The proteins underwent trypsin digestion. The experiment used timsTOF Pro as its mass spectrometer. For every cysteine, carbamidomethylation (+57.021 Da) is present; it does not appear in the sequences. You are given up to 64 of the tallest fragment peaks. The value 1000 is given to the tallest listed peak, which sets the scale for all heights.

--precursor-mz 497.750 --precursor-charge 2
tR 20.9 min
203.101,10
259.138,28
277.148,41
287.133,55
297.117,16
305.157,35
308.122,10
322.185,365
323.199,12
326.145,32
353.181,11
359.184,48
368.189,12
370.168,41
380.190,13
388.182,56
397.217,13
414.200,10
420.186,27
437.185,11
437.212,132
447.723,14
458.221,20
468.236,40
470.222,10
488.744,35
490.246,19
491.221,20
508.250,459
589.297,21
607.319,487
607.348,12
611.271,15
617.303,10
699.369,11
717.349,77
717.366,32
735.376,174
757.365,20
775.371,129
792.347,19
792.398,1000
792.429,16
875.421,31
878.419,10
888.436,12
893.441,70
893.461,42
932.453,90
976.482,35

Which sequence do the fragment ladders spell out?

Precursor at m/z 497.750 and 2+, hence neutral mass 993.485 Da.

y-ion series, C-terminus onward, starting at 19.018 (water plus a proton):
y2 322.185: +303.167 = a gap, perhaps F + R
y3 437.212: +115.027 = D
y4 508.250: +71.038 = A
y5 607.319: +99.069 = V
y6 735.376: +128.057 = Q
y7 792.398: +57.022 = G
y8 893.441: +101.043 = T
Gap between the last y ion and the whole peptide (MH+): 101.05 = T

b series | from N-terminus | start H+ (1.007):
b2 203.101: +202.094 = a gap, perhaps A + M, or T + T
b4 388.182: +185.081 = a gap, perhaps A + N, or G + Q

That gives TTGQVAD[gap 303.167]; these steps do not settle the rest.

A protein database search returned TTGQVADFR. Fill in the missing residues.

The gap of 303.167 is FR, calculated 303.170.
The peptide's calculated mass is 993.488 Da.

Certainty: high
Matched peaks: 203.101 = b2, 287.133 = TGQ internal, 305.157 = y2-NH3, 322.185 = y2, 359.184 = y6-H2O²⁺, 368.189 = y6²⁺, 370.168 = b4-H2O, 388.182 = b4, 414.200 = QVAD internal, 420.186 = y3-NH3, 437.212 = y3, 470.222 = b5-NH3, 488.744 = prec-H2O²⁺, 490.246 = y4-H2O, 491.221 = y4-NH3, 508.250 = y4, 607.319 = y5, 717.366 = y6-H2O, 735.376 = y6, 775.371 = y7-NH3, 792.398 = y7, 875.421 = y8-H2O, 893.441 = y8